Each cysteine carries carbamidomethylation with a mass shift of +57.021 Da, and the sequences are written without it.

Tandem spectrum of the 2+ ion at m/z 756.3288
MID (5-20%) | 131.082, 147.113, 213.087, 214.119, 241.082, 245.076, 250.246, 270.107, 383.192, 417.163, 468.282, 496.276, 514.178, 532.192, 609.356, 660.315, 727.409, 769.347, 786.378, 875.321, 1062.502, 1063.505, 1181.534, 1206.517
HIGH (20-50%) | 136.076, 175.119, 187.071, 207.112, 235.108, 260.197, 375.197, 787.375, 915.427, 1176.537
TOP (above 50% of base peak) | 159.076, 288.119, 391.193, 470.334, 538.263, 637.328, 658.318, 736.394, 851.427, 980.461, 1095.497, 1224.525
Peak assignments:
175.12 y1 +R
391.19 y3 +SE
538.26 y4 +F
637.33 y5 +V
736.39 y6 +V
851.43 y7 +D
980.46 y8 +E
1095.50 y9 +D
1224.53 y10 +E
159.08 b2 +TG
288.12 b3 +E
417.16 b4 +E
532.19 b5 +D
875.32 b8 +EDV
1206.52 y10-H2O
270.11 b3-H2O
514.18 b5-H2O
131.08 a2
187.07 internal-GE
207.11 internal-FS-CO
235.11 internal-FS
245.08 internal-ED
Call: TGEEDEDVVFSER
Estimated probability: 99%
Modifications: none | Elemental formula: C62H94N16O28 | Calculated monoisotopic mass: 1510.6423 Da | Matched intensity: 67% | Bonds covered: 10 of 12 | Source protein: RanBP2-type domain-containing protein (NEZAVI_LOCUS11291, A0A9P0HI04) | Position in protein: 2173-2185 | Species: Nezara viridula

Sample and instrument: organism=Nezara viridula. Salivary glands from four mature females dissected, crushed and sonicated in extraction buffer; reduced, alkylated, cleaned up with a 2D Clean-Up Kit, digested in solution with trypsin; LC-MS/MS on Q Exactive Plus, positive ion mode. The sample: material: salivary glands; sex and stage: mature female; extract: soluble protein extract, trypsin digest. The digesting enzyme was trypsin. The mass spectrometer was Q Exactive Plus.